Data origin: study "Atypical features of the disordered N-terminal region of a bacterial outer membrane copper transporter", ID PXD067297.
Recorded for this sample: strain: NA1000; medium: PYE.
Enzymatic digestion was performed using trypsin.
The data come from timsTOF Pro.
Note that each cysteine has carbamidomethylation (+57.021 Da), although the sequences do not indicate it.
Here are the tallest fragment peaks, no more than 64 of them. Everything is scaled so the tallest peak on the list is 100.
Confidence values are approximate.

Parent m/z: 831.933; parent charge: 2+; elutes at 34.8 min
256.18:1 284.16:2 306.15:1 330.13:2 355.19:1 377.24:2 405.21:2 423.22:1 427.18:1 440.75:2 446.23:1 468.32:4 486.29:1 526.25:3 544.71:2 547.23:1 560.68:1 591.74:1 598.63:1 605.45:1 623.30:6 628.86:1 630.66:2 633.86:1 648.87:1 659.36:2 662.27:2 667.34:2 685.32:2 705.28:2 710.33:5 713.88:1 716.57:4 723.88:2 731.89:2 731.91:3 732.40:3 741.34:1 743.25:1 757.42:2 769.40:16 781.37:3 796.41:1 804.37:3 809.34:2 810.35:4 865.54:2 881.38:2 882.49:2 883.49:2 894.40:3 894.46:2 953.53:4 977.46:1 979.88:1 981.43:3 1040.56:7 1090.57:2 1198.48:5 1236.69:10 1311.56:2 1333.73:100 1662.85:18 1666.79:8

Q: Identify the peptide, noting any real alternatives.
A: AEEPPVSALPGEELPK
Assignment confidence: almost certain

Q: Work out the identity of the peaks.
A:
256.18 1 unassigned
284.16 2 unassigned
306.15 1 unassigned
330.13 2 b3
355.19 1 unassigned
377.24 2 unassigned
405.21 2 unassigned
423.22 1 int EPPV
427.18 1 b4
440.75 2 unassigned
446.23 1 unassigned
468.32 4 unassigned
486.29 1 y4
526.25 3 int PGEEL
544.71 2 unassigned
547.23 1 unassigned
560.68 1 unassigned
591.74 1 unassigned
598.63 1 unassigned
605.45 1 unassigned
623.30 6 b6
628.86 1 unassigned
630.66 2 unassigned
633.86 1 unassigned
648.87 1 unassigned
659.36 2 unassigned
662.27 2 unassigned
667.34 2 unassigned
685.32 2 unassigned
705.28 2 unassigned
710.33 5 b7
713.88 1 unassigned
716.57 4 unassigned
723.88 2 unassigned
731.89 2 y14++
731.91 3 unassigned
732.40 3 y14++ 13C
741.34 1 unassigned
743.25 1 unassigned
757.42 2 unassigned
769.40 16 y7
781.37 3 b8
796.41 1 y15++
804.37 3 unassigned
809.34 2 unassigned
810.35 4 unassigned
865.54 2 unassigned
881.38 2 unassigned
882.49 2 y8
883.49 2 y8 13C
894.40 3 unassigned
894.46 2 b9
953.53 4 y9
977.46 1 unassigned
979.88 1 unassigned
981.43 3 unassigned
1040.56 7 y10
1090.57 2 unassigned
1198.48 5 unassigned
1236.69 10 y12
1311.56 2 unassigned
1333.73 100 y13
1662.85 18 unassigned
1666.79 8 unassigned

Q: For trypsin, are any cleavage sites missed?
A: Missed sites: 0.

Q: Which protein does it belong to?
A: Zinc-finger pilus regulatory protein ZitP (zitP, A0A0H3CAB7), residues 83 to 98.

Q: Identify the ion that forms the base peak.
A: Peak m/z 1333.73 -> y13: the last 13 residues (PPVSALPGEELPK), charge 1+.

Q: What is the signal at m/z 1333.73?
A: m/z 1333.73 is identified as y13, representing the last 13 residues (PPVSALPGEELPK), charge 1+.